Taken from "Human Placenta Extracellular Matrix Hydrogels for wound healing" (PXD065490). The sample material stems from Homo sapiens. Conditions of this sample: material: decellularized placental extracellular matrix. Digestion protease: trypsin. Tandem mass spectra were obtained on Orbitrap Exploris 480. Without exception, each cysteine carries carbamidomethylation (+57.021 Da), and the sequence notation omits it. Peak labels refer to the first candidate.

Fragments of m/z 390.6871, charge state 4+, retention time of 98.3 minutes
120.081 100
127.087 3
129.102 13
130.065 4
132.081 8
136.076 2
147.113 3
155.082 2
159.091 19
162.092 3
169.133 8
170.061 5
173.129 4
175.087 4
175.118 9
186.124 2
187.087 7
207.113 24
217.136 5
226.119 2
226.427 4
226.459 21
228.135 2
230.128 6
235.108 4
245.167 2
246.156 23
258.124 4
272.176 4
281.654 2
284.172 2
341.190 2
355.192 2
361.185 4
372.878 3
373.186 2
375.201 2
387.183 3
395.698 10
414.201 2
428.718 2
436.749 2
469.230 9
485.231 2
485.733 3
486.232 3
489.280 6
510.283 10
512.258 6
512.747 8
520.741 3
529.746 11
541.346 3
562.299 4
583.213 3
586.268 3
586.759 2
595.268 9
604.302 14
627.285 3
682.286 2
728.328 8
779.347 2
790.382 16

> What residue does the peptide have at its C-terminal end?
Arginine, symbol R.

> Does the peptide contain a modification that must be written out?
No.

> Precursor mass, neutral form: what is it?
Neutral mass = 4 × (m/z − 1.00728) = 1558.719 Da.

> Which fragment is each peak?
immonium W	159.09
y1	175.12
a2	230.13
y2	246.16
b2	258.12
y3	375.20
y7 2+	428.72
y8 2+	486.23
y4	512.26
y9-H2O 2+	520.74
y9 2+	529.75
y10-NH3 2+	586.76
y10 2+	595.27
y5	627.29
y6	728.33

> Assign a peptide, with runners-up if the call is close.
AWLMSDKTDHEAR, probability 99%

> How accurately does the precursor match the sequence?
m/z (calc) = 390.6872; error = -0.3 ppm.

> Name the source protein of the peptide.
Mannosyl-oligosaccharide 1,2-alpha-mannosidase IB (MAN1A2, O60476), residues 408 to 420.

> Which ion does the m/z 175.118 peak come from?
m/z 175.118, ion y1, the last residue (R), charge 1+.